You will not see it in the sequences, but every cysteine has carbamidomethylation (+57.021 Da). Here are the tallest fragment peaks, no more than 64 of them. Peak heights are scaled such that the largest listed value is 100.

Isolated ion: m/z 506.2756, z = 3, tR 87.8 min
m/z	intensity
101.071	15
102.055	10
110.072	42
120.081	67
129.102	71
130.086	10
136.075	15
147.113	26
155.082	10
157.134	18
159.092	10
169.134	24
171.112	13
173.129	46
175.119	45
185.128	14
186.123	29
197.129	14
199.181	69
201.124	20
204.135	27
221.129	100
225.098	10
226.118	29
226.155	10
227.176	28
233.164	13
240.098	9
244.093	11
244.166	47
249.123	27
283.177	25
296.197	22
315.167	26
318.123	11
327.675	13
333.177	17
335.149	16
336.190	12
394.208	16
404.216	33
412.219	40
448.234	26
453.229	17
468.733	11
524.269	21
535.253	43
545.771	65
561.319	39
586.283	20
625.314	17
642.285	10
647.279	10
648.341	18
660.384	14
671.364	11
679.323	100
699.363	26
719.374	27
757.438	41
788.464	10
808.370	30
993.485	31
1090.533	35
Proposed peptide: none found

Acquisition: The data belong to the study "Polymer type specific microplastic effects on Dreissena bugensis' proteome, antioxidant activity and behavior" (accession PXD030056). Source species: Dreissena rostriformis bugensis. Sample conditions: material: digestive gland. The protein sample was treated with trypsin for digestion. The mass spectrometer used for acquisition was Q Exactive HF-X.